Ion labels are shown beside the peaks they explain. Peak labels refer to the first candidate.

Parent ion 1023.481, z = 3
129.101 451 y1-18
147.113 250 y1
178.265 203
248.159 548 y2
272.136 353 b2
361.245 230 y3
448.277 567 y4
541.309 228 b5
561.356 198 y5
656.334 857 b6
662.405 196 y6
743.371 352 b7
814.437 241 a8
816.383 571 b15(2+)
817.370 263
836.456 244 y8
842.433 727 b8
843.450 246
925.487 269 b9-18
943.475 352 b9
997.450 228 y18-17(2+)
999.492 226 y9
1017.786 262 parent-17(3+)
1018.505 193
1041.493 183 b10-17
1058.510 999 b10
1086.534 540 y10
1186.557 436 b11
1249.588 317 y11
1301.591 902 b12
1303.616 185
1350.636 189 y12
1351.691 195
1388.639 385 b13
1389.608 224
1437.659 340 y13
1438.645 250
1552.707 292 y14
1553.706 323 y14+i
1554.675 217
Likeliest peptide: RDGVLDSVTDQDSKDSTYSM[Dioxidation]SSTLSLTK
Est. probability: 0.90
Modifications: dioxidation on M20 | Share of listed intensity explained: 86% | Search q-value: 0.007 | Neutral mass: 3067.421 Da | Residues the ladder does not order: R1-D2, G3-L5

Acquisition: Sample conditions: organism: Saccharomyces cerevisiae. Enzymatic digestion was performed using trypsin. Precursors were fragmented using HCD.